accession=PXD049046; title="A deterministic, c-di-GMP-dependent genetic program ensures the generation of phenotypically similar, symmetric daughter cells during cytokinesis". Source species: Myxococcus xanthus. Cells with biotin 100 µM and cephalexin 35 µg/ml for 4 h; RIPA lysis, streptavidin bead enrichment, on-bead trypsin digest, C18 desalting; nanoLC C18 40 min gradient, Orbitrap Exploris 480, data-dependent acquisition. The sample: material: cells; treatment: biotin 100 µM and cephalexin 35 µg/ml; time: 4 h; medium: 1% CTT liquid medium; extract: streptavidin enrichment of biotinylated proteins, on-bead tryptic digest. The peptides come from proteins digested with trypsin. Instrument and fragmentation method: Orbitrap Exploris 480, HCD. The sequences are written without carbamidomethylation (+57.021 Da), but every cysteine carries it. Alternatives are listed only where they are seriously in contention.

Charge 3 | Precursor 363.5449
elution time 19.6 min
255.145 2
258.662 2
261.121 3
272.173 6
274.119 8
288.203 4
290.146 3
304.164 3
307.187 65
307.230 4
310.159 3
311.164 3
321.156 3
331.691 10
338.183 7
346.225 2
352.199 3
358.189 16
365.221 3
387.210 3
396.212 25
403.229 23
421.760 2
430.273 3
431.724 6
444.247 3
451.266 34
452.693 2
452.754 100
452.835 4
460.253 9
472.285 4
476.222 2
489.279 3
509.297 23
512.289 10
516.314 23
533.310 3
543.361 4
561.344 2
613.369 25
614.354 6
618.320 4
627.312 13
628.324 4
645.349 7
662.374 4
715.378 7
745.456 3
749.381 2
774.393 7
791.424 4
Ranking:
1. ALIESFRPR [0.99]
Mods: none
Molecular formula: C49H81N15O13
Calculated mass: 1087.6138 Da
Mass error: -0.9 ppm
Matched intensity: 37%
Cleavages seen: 5 of 8
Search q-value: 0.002
From protein: Elongation factor G-binding protein C-terminal treble-clef zinc-finger domain-containing protein (BHS09_10790, A0AAE6KRM6)
Location: 9-17
Protein's organism: Myxococcus xanthus
Observed mass: 1087.613 Da
Order not fixed by the main ion series: S5-R7, P8-R9
Assigned peaks:
452.75	y7++
396.21	y6++
509.30	y8++
331.69	y5++
645.35	y5-NH3
774.39	y6-NH3
272.17	y2
791.42	y6
662.37	y5
387.21	y6-H2O++
255.15	y2-NH3